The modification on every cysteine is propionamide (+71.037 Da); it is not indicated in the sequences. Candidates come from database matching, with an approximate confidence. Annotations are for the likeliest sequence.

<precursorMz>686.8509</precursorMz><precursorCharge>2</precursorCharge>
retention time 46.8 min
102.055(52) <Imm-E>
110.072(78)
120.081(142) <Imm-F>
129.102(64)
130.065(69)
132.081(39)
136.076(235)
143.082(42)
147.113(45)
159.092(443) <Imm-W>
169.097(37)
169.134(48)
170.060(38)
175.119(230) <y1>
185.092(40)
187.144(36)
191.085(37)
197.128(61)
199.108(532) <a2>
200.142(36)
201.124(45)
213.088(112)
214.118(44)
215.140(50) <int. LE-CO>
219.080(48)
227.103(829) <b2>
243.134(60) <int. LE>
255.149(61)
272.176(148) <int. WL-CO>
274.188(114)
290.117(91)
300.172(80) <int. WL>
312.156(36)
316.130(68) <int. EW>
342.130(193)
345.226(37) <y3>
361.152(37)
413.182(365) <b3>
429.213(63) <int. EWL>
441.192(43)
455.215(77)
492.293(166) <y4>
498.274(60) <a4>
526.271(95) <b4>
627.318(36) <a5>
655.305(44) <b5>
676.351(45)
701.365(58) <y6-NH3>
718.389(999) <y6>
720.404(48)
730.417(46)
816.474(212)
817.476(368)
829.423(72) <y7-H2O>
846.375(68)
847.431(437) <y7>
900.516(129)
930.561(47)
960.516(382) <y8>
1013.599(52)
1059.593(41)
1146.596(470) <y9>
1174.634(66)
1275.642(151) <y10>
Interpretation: PEWLEPEFGIR (confident)
PTMs: none
Molecular formula: C65H93N15O18
Explained intensity: 67%
Order taken from the database: P6-E7, G9-I10

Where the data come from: Cleaved with trypsin. Analysis was carried out on Q Exactive.